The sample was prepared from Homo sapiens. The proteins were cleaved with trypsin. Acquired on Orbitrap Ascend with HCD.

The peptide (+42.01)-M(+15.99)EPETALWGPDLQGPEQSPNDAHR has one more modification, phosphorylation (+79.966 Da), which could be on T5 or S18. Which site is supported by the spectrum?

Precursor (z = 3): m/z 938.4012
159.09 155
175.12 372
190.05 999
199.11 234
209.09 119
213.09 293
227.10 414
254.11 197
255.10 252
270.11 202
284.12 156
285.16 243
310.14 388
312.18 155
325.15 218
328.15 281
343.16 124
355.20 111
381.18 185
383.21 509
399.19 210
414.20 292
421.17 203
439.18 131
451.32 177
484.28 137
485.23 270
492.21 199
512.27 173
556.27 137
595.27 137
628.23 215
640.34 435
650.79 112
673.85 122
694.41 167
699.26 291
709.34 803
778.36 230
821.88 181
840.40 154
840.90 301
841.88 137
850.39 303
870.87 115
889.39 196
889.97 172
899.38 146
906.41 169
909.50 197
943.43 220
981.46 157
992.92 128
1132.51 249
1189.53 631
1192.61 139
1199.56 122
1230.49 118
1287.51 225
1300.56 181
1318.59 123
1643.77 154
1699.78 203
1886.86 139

Placement on S18 fits y16++ at 899.38, y10 at 1230.49 and y11 at 1287.51; placement on T5 does not. The peptide is (+42.01)-M(+15.99)EPETALWGPDLQGPEQS(+79.97)PNDAHR, with the modification on S18.

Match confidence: confident
Assigned peaks: 175.12 [y1], 312.18 [y2], 383.21 [y3], 709.34 [y6], 1230.49 [y10], 1287.51 [y11], 870.87 [y15++], 899.38 [y16++], 190.05 [b1], 778.36 [y7-H3PO4], 906.41 [y8-H3PO4], 1132.51 [y10-H3PO4], 1189.53 [y11-H3PO4], 821.88 [y15-H3PO4++], 1699.78 [y16-H3PO4], 850.39 [y16-H3PO4++], 943.43 [y17-H3PO4++], 255.10 [b2-CH4SO], 628.23 [b5-H2O], 699.26 [b6-H2O], 199.11 [int. EP-CO], 209.09 [int. EP-H2O], 213.09 [int. PD], 227.10 [int. EP], 270.11 [int. GPD], 284.12 [int. GPE], 310.14 [int. PET-H2O], 328.15 [int. PET], 399.19 [int. PETA], 414.20 [int. DLQG], 512.27 [int. PETAL], 159.09 [imm W]